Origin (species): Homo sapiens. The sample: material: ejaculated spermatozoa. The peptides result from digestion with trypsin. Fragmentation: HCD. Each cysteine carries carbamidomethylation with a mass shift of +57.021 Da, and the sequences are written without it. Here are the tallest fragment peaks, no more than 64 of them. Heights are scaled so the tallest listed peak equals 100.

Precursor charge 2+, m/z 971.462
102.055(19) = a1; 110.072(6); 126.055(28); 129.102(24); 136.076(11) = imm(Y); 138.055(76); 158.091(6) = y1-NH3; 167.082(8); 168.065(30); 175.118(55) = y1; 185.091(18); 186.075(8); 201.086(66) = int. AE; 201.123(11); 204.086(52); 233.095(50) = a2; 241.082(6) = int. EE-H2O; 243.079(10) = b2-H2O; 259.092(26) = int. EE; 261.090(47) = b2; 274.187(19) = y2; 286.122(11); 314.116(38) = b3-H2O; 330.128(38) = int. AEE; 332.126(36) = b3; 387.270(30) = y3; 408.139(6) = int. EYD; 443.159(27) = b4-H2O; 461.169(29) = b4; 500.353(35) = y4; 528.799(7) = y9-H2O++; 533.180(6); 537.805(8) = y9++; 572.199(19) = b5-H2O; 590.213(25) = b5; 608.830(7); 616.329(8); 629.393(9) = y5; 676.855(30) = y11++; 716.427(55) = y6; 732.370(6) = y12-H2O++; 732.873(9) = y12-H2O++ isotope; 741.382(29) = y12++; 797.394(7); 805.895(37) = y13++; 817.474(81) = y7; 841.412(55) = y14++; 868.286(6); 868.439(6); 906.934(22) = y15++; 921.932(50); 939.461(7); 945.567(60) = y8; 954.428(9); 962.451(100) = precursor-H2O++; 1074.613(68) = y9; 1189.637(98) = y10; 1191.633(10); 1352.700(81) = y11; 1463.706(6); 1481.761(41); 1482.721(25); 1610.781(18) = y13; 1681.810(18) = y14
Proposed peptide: EMAEEYDEKTSELLVR, near certain, 99%
Elemental formula: C82H132N20O32S
Precursor neutral mass: 1940.909 Da